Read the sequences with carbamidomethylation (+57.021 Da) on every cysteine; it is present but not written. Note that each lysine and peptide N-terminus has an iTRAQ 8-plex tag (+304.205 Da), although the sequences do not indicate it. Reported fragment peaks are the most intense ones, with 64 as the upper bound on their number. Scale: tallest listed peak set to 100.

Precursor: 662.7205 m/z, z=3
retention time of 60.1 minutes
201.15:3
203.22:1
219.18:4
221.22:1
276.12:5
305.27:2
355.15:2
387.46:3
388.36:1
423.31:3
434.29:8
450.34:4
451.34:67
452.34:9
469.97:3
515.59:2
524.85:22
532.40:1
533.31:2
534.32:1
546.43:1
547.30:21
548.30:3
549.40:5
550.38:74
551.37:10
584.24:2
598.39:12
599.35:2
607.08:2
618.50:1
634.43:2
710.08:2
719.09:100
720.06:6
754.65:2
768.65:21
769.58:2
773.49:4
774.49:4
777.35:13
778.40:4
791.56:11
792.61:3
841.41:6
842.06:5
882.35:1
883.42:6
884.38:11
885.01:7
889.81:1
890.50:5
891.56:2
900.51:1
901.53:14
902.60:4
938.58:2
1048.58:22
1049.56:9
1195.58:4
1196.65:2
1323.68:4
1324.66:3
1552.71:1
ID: ELPEQFFQLVK (99%)
Modifications: only the fixed ones | Molecular formula: C80[13C]14H148N20[15N]2O24 | Intensity explained: 80% | Cleavages seen: 8 of 10 | Source protein: Leucine-rich repeat-containing protein 1 (Lrrc1, G3V6R4) | Neutral mass: 1985.140 Da
Ion assignments:
ion	m/z
b1	434.29
y1	451.34
y1 13C	452.34
y5++	469.97
b6++	524.85
b2	547.30
b2 13C	548.30
y2	550.38
y2 13C	551.37
b7++	598.39
b9++	719.09
b10++ or y10-NH3++	768.65
y10++	777.35
y4	791.56
y4 13C	792.61
b5-H2O	883.42
b5	901.53
b5 13C	902.60
y5	938.58
b6	1048.58
b6 13C	1049.56
b7	1195.58
b7 13C	1196.65
b8	1323.68
b8 13C	1324.66

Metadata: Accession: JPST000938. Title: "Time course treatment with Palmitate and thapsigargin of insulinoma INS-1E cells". Organism: Rattus rattus. The sample: material: INS-1E insulinoma cells; strain: INS-1E. Digestion: trypsin. Acquisition: CID on LTQ Orbitrap Velos. Fragment m/z values are accurate only to about 0.5.